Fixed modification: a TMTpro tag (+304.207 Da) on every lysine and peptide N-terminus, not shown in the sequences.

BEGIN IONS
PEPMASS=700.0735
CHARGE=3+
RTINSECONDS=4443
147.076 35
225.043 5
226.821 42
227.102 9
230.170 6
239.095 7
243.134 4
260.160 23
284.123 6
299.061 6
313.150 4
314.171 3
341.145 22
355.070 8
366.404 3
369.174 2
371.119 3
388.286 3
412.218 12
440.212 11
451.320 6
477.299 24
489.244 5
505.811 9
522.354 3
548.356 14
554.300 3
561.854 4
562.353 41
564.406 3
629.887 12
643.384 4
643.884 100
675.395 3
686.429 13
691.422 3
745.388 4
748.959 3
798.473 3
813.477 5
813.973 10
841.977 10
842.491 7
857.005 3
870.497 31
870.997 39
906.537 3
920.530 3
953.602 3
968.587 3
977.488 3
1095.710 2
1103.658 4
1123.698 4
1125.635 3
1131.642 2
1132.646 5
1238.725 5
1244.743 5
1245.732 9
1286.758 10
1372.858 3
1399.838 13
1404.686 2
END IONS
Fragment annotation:
y1 +Q	147.076
y2 +I	260.160
b3 +TKD	953.602
b3^2	477.299
b4^2 +G	505.811
b5 +I	1123.698
b5^2	562.353
b6 +Y	1286.758
b6^2	643.884
b7 +L	1399.838
b8^2 +P	748.959
b9^2 +E	813.477
b10^2 +G	841.977
b11^2 +G	870.497
y2-NH3	243.134
b7-H2O^2	691.422
a5	1095.710
int. PE	227.102
int. PEG	284.123
int. PEGG	341.145
int. PEGGV	440.212
b9^2 iso1	813.973
b11^2 iso1	870.997
Proposed peptide: TKDGIYLPEGGVIQ
Conf.: 99%
Competing matches: n/a
Mods: only the fixed ones | Theoretical neutral mass: 2097.1967 Da | Error: +0.9 ppm | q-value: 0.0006 | From protein: Copper-containing nitrite reductase (Bd2608, Q6MK08) | Location: 333-346 | Taxon: Bdellovibrio bacteriovorus | Measured neutral mass: 2097.199 Da | Order taken from the database: T1-D3

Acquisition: The proteins had been digested by trypsin. Instrument of acquisition: Orbitrap Fusion Lumos.